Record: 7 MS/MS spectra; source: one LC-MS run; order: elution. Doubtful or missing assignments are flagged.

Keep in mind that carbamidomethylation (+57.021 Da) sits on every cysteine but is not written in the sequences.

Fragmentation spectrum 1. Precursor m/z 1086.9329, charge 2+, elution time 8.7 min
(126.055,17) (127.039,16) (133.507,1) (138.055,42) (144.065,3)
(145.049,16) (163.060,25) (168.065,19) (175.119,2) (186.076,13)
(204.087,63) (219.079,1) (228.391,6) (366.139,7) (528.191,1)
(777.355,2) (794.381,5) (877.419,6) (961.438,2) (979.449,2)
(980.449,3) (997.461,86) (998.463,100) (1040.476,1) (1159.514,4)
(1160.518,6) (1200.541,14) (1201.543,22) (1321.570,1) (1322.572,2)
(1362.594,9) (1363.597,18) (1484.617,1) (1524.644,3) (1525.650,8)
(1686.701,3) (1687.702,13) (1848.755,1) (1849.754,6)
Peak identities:
| m/z | ion |
|---|---|
| 175.119 | y1 |
| 219.079 | b2 |
| 138.055 | oxonium HexNAc fragment |
| 144.065 | oxonium HexNAc fragment |
| 168.065 | oxonium HexNAc-2H2O |
| 186.076 | oxonium HexNAc-H2O |
| 204.087 | oxonium HexNAc |
| 366.139 | oxonium HexHexNAc |
| 528.191 | oxonium Hex2HexNAc |
| 794.381 | Y0 |
| 997.461 | Y1 |
| 1200.541 | Y2 |
| 1362.594 | Y3 |
| 1524.644 | Y4 |
| 1686.701 | Y5 |
| 998.463 | Y1 iso1 |
Call: SMLN(HexNAc2Hex6)SSR (strong, 90%)
Calculated monoisotopic mass: 2171.8509 Da

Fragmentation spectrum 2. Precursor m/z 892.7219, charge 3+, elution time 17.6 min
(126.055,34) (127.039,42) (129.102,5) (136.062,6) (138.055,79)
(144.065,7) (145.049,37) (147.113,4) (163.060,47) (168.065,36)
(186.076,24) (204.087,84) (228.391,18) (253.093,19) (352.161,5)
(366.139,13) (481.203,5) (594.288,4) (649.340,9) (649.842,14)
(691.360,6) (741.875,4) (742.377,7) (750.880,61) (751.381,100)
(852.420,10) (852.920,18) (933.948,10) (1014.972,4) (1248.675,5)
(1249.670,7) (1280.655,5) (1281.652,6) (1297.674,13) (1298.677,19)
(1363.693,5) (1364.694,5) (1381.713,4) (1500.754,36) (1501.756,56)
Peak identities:
| m/z | ion |
|---|---|
| 147.113 | y1 |
| 253.093 | b2 |
| 352.161 | b3 |
| 481.203 | b4 |
| 594.288 | b5 |
| 129.102 | y1-H2O |
| 138.055 | oxonium HexNAc fragment |
| 144.065 | oxonium HexNAc fragment |
| 168.065 | oxonium HexNAc-2H2O |
| 186.076 | oxonium HexNAc-H2O |
| 204.087 | oxonium HexNAc |
| 366.139 | oxonium HexHexNAc |
| 649.340 | Y0²⁺ |
| 750.880 | Y1²⁺ |
| 852.420 | Y2²⁺ |
| 1297.674 | Y0 |
| 1500.754 | Y1 |
| 751.381 | Y1²⁺ iso1 |
| 852.920 | Y2²⁺ iso1 |
| 1298.677 | Y0 iso1 |
| 1501.756 | Y1 iso1 |
Call: HDVELTN(HexNAc2Hex6)QTLK (strong, 90%)
Calculated monoisotopic mass: 2675.1431 Da

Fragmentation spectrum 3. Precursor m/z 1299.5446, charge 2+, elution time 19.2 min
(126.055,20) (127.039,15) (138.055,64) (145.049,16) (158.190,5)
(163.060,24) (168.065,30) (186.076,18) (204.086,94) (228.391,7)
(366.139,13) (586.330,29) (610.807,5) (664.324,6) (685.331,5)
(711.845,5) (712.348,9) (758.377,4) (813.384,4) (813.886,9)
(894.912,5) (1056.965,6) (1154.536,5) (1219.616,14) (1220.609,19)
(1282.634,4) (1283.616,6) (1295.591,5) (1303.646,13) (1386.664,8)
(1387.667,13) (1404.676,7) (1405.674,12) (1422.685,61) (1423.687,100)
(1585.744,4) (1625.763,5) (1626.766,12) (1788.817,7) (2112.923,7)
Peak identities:
| m/z | ion |
|---|---|
| 586.330 | y5 |
| 758.377 | y7 |
| 138.055 | oxonium HexNAc fragment |
| 168.065 | oxonium HexNAc-2H2O |
| 186.076 | oxonium HexNAc-H2O |
| 204.086 | oxonium HexNAc |
| 366.139 | oxonium HexHexNAc |
| 711.845 | Y1²⁺ |
| 813.384 | Y2²⁺ |
| 1219.616 | Y0 |
| 1422.685 | Y1 |
| 1625.763 | Y2 |
| 1220.609 | Y0 iso1 |
| 1423.687 | Y1 iso1 |
Call: N(HexNAc2Hex6)FSIGDGPERK (strong, 90%)
Calculated monoisotopic mass: 2597.0750 Da

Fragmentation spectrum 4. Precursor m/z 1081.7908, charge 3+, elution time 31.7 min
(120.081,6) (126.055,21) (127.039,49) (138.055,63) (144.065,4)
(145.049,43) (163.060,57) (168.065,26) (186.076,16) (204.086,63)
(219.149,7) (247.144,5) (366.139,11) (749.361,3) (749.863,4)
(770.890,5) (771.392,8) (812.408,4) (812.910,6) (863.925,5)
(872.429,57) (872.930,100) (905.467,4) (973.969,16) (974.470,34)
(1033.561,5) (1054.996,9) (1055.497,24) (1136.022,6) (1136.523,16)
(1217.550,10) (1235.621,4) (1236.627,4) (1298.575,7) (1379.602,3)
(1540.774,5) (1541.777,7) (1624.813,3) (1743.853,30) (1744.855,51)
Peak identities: none
Call: unknown

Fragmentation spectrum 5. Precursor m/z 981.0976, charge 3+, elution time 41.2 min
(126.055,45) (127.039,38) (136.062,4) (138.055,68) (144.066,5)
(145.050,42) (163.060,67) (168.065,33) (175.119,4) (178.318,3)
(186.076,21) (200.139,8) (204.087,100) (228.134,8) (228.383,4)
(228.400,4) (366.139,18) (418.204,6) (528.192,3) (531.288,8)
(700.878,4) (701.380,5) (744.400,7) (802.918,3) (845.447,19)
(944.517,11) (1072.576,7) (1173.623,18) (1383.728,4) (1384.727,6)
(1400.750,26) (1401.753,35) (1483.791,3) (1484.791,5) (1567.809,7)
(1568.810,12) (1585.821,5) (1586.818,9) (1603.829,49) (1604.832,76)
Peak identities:
| m/z | ion |
|---|---|
| 175.119 | y1 |
| 418.204 | y3 |
| 531.288 | y4 |
| 744.400 | y6 |
| 845.447 | y7 |
| 944.517 | y8 |
| 1072.576 | y9 |
| 1173.623 | y10 |
| 228.134 | b2 |
| 200.139 | a2 |
| 138.055 | oxonium HexNAc fragment |
| 144.066 | oxonium HexNAc fragment |
| 168.065 | oxonium HexNAc-2H2O |
| 186.076 | oxonium HexNAc-H2O |
| 204.087 | oxonium HexNAc |
| 366.139 | oxonium HexHexNAc |
| 528.192 | oxonium Hex2HexNAc |
| 700.878 | Y0²⁺ |
| 1400.750 | Y0 |
| 1603.829 | Y1 |
| 701.380 | Y0²⁺ iso1 |
| 1401.753 | Y0 iso1 |
| 1604.832 | Y1 iso1 |
Call: N(HexNAc2Hex7)ITQVTNVLNER (strong, 90%)
Calculated monoisotopic mass: 2940.2705 Da

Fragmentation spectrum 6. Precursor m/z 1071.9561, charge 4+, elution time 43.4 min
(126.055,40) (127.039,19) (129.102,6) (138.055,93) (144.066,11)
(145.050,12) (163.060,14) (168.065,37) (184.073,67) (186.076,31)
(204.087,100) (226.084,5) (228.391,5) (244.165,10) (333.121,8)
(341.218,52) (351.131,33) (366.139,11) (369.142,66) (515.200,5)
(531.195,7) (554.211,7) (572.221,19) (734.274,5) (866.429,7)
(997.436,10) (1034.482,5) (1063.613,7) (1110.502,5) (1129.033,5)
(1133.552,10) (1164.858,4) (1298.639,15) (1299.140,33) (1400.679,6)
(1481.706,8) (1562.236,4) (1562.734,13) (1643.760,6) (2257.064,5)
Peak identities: none
Call: unknown

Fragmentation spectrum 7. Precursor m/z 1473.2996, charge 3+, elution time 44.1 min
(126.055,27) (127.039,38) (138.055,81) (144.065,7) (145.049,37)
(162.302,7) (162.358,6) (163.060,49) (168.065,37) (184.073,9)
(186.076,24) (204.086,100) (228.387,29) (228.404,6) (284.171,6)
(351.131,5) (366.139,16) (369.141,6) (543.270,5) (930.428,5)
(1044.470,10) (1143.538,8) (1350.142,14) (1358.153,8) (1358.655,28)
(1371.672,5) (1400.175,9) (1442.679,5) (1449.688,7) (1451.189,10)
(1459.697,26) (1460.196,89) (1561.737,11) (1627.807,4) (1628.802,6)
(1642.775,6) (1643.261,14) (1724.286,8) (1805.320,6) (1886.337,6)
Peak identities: none
Call: none found

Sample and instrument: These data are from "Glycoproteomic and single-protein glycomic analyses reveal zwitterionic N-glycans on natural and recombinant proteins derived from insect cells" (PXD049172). The study's record names Spodoptera frugiperda and Trichoplusia ni. Qualitative glycoproteomic survey of the native N-glycoproteome of insect cell lines used for recombinant protein production, looking for non-human glycan features such as phosphorylcholine and glucuronic acid. Whole-cell tryptic digests were enriched for glycopeptides by ion-pairing HILIC, and individual fractions were analysed by LC-MS/MS. These runs are fractions of a single pooled Sf9 sample. Cleaved with trypsin. Mass spectrometer: Orbitrap Exploris 480.